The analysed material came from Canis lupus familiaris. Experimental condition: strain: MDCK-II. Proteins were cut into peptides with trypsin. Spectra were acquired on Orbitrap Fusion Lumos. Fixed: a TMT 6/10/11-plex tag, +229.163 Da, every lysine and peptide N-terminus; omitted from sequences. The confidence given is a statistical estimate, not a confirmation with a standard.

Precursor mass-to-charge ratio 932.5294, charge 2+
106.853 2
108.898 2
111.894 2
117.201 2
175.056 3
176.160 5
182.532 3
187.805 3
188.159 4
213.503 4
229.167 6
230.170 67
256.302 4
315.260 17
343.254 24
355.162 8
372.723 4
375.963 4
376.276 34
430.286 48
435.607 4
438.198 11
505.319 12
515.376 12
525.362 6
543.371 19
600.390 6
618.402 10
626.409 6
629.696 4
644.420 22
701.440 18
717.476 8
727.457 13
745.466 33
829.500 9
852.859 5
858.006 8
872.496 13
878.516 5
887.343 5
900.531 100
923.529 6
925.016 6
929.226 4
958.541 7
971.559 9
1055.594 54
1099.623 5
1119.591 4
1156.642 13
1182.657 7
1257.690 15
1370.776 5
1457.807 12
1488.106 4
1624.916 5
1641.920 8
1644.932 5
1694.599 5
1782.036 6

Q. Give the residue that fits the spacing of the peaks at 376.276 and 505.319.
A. Here the gap is 129.043, a match for glutamate (E) with its residue mass of 129.043.

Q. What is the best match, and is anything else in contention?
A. LSITTPEQM(ox)IEK
How sure: 99%

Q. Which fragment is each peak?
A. 900.531: precursor-CH4SO^2, 230.170: whole tag, 1055.594: y7-CH4SO, 430.286: b2, 376.276: y1, 745.466: b5, 343.254: b1, 644.420: b4, 543.371: b3, 701.440: y4-CH4SO, 315.260: a1, 1257.690: y9-CH4SO, 727.457: b5-H2O, 1156.642: y8-CH4SO, 1457.807: y11-CH4SO, 505.319: y2, 515.376: a3, 618.402: y3, 971.559: b7, 829.500: y5-CH4SO, 355.162: int. PEQ, 717.476: a5, 958.541: y6-CH4SO, 1182.657: b9-CH4SO, 626.409: b4-H2O, 525.362: b3-H2O, 923.529: precursor-H2O^2, 600.390: y3-H2O, 1099.623: b8, 1370.776: y10-CH4SO, 1119.591: y7

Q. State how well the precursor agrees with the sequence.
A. We calculate m/z 932.5287, so the error is +0.7 ppm.

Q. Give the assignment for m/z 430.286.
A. m/z 430.286 is due to b2, that is, the first 2 residues (LS), charge 1+.

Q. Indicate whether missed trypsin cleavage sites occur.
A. Count: 0.

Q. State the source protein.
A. CXADR Ig-like cell adhesion molecule (CXADR, A0A8C0U0A8), residues 36 to 47; number of other genes with the same peptide: 1.